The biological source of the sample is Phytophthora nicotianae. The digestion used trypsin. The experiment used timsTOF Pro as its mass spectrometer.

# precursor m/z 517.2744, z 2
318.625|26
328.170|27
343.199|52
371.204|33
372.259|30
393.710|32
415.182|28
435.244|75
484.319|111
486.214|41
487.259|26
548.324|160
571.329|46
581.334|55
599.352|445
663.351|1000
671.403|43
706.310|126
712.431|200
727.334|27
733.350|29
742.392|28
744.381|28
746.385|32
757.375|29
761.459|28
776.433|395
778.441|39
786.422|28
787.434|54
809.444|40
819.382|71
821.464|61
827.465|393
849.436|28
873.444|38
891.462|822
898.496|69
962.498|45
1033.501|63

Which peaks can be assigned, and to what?
435.24  y(3) +LM(ox)R
548.32  y(4) +L
663.35  y(5) +D
776.43  y(6) +I
891.46  y(7) +D
962.50  y(8) +A
599.35  y(5)-CH4SO
827.47  y(7)-CH4SO
873.44  y(7)-H2O
898.50  y(8)-CH4SO
415.18  int. ADID

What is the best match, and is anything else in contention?
AADIDLLM(ox)R (high)

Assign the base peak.
It is y(5) at m/z 663.351: the last 5 residues (DLLMR), charge 1+.

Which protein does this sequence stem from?
1,3-beta-glucan synthase (L914_12187, W2N2I9), residues 1044 to 1052; number of other genes with the same peptide: 2.